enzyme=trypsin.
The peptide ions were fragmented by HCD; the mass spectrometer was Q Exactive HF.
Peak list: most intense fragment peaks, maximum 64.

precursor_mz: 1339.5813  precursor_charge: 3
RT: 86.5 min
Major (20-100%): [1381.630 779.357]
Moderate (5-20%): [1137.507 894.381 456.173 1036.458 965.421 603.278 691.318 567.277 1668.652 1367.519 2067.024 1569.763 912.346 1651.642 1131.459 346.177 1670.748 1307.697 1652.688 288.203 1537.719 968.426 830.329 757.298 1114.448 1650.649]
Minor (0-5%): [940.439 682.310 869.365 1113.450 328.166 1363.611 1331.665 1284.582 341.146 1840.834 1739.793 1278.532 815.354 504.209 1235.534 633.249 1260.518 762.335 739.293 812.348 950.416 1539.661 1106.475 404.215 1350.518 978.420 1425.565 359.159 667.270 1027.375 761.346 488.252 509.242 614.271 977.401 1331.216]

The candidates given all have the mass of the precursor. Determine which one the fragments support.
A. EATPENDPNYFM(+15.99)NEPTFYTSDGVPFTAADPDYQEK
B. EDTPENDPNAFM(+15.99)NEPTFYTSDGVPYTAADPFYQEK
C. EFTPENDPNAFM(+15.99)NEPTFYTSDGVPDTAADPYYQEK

EATPENDPNYFM(+15.99)NEPTFYTSDGVPFTAADPDYQEK, option A. Matched b and y ions stand at 19 for A, 2 for B and 2 for C.

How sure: 0.99
Identified fragments: 404.215 y3 +QEK, 567.277 y4 +Y, 682.310 y5 +D, 779.357 y6 +P, 894.381 y7 +D, 965.421 y8 +A, 1036.458 y9 +A, 1137.507 y10 +T, 1284.582 y11 +F, 1381.630 y12 +P, 691.318 y12++, 1537.719 y14 +GV, 1739.793 y16 +SD, 1840.834 y17 +T, 757.298 b7, 1131.459 b10 +PNY, 1278.532 b11 +F, 1425.565 b12 +M(+15.99), 1668.652 b14 +NE, 761.346 y6-H2O, 762.335 y6-NH3, 1363.611 y12-H2O, 739.293 b7-H2O, 1113.450 b10-H2O, 1260.518 b11-H2O, 1650.649 b14-H2O, 328.166 int. PTF-H2O, 341.146 int. PEN, 346.177 int. PTF, 359.159 int. SDGV, 456.173 int. PEND, 488.252 int. PFTAA, 504.209 int. PDYQ, 509.242 int. PTFY, 603.278 int. PFTAAD, 633.249 int. PDYQE, 667.270 int. PENDPN, 1114.448 b10-H2O isotope, 1651.642 b14-H2O isotope